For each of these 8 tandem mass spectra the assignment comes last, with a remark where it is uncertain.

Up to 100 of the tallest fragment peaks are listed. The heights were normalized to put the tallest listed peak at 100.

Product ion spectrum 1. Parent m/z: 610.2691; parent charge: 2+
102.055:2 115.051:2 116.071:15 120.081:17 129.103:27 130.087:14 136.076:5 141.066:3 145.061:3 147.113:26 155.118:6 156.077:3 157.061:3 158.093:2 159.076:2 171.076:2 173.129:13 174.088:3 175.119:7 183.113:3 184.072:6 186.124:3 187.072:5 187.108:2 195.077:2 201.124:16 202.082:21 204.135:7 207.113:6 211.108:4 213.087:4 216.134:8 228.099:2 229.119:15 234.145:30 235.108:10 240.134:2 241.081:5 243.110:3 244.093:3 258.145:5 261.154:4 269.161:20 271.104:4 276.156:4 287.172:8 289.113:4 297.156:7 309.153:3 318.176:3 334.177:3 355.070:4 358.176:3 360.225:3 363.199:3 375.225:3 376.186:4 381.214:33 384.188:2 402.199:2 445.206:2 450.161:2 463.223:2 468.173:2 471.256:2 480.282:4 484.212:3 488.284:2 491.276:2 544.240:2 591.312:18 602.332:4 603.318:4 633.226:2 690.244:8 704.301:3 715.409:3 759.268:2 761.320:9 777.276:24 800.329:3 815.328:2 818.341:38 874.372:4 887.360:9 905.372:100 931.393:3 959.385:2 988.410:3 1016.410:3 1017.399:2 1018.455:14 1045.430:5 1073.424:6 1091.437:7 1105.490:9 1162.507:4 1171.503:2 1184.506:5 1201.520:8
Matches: unidentified

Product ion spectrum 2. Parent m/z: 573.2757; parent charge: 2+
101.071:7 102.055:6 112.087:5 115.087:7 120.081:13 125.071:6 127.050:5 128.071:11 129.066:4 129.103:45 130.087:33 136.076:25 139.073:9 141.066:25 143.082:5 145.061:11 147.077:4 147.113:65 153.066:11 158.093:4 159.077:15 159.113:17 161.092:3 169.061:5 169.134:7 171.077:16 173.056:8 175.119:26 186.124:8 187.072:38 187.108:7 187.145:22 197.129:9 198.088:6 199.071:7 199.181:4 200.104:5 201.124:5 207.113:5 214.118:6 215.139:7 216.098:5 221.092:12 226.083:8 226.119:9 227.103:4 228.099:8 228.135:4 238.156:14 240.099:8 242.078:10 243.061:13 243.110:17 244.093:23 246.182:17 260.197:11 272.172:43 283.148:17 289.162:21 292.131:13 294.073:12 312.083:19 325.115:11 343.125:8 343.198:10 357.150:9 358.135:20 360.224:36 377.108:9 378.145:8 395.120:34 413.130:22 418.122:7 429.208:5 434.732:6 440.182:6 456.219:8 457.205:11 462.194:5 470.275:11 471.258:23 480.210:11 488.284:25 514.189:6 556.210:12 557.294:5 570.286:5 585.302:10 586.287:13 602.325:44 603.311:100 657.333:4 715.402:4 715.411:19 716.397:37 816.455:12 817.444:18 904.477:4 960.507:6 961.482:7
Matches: unknown

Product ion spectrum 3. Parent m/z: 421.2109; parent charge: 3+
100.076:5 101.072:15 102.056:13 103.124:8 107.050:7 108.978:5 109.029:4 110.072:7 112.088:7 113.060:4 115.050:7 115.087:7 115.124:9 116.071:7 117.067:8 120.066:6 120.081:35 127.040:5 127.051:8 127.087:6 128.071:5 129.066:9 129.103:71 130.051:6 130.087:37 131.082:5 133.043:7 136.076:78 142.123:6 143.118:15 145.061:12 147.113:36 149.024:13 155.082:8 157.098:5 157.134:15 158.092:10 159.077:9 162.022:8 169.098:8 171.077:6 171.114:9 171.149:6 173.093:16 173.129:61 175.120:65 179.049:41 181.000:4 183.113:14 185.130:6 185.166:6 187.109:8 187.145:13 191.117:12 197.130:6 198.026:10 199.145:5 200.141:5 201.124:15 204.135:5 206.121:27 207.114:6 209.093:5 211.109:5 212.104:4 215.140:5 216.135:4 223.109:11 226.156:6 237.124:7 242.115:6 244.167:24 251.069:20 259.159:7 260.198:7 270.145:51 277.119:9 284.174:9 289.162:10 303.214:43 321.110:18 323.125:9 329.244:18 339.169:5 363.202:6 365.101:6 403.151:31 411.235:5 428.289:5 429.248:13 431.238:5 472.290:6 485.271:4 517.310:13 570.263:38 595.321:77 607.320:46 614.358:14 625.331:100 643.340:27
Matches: none found

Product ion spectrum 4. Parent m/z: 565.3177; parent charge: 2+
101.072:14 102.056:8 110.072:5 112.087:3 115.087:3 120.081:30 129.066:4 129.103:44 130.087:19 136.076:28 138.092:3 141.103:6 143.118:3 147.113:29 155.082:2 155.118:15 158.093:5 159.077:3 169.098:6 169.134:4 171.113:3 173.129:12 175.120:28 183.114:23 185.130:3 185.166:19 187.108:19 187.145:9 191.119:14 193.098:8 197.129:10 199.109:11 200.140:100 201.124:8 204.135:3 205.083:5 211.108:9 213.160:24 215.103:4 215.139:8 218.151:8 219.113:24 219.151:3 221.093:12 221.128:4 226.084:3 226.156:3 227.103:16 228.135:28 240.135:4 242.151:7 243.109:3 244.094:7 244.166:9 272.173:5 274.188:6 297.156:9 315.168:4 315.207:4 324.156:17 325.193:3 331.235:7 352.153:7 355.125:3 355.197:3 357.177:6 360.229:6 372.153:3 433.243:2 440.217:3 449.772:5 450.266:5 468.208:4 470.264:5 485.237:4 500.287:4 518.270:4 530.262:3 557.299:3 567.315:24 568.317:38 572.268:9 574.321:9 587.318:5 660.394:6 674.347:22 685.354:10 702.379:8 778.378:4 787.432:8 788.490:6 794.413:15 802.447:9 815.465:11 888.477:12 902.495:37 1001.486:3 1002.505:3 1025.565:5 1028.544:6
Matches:
1) NLSLQNEIAK - fairly confident
Fragment ions: imm(Q) at 101.072 | imm(E) at 102.056 | y1-H2O at 129.103 | y1-NH3 at 130.087 | y1 at 147.113 | a2 at 200.140 | y2-NH3 at 201.124 | b2-NH3 at 211.108 | y2 at 218.151 | b2 at 228.135 | b3-H2O at 297.156 | b3 at 315.168 | y3 at 331.235 | internal NEI at 357.177 | internal QNE at 372.153 | internal LQNE at 485.237 | y5-NH3 at 557.299 | y5 at 574.321 | y6-NH3 at 685.354 | y6 at 702.379 | y7 at 815.465 | y8 at 902.495

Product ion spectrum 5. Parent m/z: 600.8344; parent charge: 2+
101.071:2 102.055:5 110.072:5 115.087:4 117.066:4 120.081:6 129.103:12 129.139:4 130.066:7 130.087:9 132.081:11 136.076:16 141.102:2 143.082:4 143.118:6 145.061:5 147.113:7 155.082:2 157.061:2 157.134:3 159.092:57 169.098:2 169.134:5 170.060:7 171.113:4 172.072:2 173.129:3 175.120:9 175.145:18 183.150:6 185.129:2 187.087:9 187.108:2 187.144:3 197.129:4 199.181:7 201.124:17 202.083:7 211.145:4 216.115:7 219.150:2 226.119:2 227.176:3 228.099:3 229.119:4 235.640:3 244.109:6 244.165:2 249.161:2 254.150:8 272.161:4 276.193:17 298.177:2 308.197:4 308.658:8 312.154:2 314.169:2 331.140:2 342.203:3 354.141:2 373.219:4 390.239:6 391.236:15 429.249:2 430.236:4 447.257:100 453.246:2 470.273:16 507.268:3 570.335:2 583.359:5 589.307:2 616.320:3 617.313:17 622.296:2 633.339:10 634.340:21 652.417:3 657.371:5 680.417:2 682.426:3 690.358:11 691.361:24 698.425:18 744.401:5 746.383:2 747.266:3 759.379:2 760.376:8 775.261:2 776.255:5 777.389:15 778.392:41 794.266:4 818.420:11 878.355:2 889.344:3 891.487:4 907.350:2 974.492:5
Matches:
1) ILDLLNEGSAR - doubtful
Fragment ions: imm(E) at 102.055 | y1 at 175.120 | a2 at 199.181 | b2 at 227.176 | b3 at 342.203 | y8²⁺ at 430.236 | y7 at 746.383 | y9 at 974.492

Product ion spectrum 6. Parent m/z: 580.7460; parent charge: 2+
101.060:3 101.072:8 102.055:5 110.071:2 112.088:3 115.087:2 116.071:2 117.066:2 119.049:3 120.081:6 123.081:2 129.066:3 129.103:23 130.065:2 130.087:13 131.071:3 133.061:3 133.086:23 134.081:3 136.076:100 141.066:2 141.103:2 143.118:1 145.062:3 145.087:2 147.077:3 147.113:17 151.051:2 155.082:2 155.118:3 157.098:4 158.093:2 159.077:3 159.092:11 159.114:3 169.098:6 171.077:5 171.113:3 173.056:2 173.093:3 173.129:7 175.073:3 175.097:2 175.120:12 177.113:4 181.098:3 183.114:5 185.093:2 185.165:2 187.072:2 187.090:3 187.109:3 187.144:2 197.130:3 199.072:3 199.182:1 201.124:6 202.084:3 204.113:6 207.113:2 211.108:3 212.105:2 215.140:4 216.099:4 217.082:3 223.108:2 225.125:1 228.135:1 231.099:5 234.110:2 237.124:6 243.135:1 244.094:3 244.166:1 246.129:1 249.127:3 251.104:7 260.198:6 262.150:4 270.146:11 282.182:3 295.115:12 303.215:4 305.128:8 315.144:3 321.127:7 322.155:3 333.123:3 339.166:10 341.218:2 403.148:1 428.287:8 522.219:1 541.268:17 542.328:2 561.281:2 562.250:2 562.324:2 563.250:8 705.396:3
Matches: unassigned

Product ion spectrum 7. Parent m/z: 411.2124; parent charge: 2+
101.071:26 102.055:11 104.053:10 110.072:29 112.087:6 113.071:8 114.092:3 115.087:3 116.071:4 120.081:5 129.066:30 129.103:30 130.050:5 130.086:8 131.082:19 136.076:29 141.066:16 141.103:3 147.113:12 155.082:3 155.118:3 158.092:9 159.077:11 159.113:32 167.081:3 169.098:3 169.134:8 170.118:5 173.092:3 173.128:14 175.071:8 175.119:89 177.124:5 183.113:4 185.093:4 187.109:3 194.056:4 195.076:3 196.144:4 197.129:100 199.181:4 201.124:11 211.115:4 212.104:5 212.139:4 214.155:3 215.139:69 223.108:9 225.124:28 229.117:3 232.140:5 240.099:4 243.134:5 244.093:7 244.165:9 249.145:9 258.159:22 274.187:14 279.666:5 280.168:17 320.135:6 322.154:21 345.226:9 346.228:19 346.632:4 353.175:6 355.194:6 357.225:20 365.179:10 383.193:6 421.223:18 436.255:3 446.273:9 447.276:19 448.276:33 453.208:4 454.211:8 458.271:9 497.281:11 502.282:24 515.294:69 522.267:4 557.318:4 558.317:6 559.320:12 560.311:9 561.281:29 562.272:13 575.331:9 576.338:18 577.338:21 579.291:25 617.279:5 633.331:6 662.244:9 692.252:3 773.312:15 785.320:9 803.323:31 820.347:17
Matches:
1) ELGTVM(+15.99)R - fairly confident
Fragment ions: a1 at 102.055 | imm(M) at 104.053 | imm(R-NH3) at 112.087 | y1-NH3 at 158.092 | y1 at 175.119 | a2 at 215.139 | b2-H2O at 225.124 | b2 at 243.134 | y2 at 322.154 | y3-CH4SO at 357.225 | b4-H2O at 383.193 | y3 at 421.223 | y4-CH4SO at 458.271 | y5-CH4SO at 515.294 | y4 at 522.267 | y5-H2O at 561.281 | y5-NH3 at 562.272 | y5 at 579.291

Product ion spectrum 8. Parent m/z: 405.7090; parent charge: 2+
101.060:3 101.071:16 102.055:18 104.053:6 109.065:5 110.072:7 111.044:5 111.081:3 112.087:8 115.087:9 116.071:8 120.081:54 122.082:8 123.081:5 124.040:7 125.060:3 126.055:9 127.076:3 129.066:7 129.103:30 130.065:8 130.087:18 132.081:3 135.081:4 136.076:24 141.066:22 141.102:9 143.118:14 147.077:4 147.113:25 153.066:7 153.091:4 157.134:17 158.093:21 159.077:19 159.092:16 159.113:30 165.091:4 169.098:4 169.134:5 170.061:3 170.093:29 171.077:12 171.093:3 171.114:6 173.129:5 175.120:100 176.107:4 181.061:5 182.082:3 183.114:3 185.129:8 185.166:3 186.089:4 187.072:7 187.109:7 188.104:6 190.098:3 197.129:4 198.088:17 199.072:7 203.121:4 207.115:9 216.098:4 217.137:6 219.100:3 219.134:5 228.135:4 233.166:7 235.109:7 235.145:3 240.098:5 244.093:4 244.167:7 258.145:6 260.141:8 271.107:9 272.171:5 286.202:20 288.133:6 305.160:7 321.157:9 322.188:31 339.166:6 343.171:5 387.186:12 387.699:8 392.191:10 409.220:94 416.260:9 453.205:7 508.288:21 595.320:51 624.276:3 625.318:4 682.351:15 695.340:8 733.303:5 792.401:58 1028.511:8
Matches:
1) QSSVSFR - fairly confident
Fragment ions: a1 at 101.071 | imm(R-NH3) at 112.087 | imm(F) at 120.081 | y1-NH3 at 158.093 | y1 at 175.120 | a2 at 188.104 | b2-H2O at 198.088 | b2-NH3 at 199.072 | b2 at 216.098 | y2-NH3 at 305.160 | y2 at 322.188 | y3-NH3 at 392.191 | y3 at 409.220 | y4 at 508.288 | y5 at 595.320 | y6 at 682.351

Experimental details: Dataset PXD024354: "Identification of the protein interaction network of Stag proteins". Species of origin: Homo sapiens. The study maps chromatin-bound STAG1 (SA1) interaction partners in HCT116 cells with and without acute auxin-induced RAD21 (cohesin) degradation. SA1 immunoprecipitations from untreated, auxin-treated, control siRNA and SA1 siRNA cells, plus IgG mock pulldowns, were compared by label-free quantification in three biological replicates. Digestion enzyme: trypsin. Spectrometer: Q Exactive. The software merged each recognised isotope cluster into one peak at charge 1.